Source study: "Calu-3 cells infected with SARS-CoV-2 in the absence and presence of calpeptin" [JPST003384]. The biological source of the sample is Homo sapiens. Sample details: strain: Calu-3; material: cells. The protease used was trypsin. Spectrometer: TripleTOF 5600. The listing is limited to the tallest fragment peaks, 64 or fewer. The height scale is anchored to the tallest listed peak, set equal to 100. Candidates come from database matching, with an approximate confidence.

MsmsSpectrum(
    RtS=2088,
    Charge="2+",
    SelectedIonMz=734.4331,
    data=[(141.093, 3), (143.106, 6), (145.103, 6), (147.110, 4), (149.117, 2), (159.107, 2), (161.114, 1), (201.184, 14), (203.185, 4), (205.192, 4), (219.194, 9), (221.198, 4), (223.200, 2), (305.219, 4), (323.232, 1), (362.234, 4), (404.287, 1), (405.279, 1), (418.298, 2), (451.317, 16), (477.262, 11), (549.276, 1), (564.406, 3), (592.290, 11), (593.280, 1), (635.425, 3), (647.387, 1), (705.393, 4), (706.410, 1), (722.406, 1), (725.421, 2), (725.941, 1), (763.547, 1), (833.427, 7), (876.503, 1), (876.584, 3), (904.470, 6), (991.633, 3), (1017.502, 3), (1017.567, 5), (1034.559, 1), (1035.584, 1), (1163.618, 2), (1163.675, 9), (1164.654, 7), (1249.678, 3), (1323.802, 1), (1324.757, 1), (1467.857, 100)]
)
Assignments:
451.32 y1 +K[iTRAQ8plex]
564.41 y2 +I
876.58 y5 +LQA
362.23 b1 +[iTRAQ8plex]-G
477.26 b2 +D
592.29 b3 +D
833.43 b5 +LQ
904.47 b6 +A
1467.86 precursor
Candidates, best first:
* [iTRAQ8plex]-GDDLQAIK[iTRAQ8plex], 0.99
Modified residues: an iTRAQ 8-plex tag on the N-terminus and an iTRAQ 8-plex tag on K8 | Calculated monoisotopic mass: 1466.8554 Da | Precursor error: -2.6 ppm | Bonds covered: 6 of 7 | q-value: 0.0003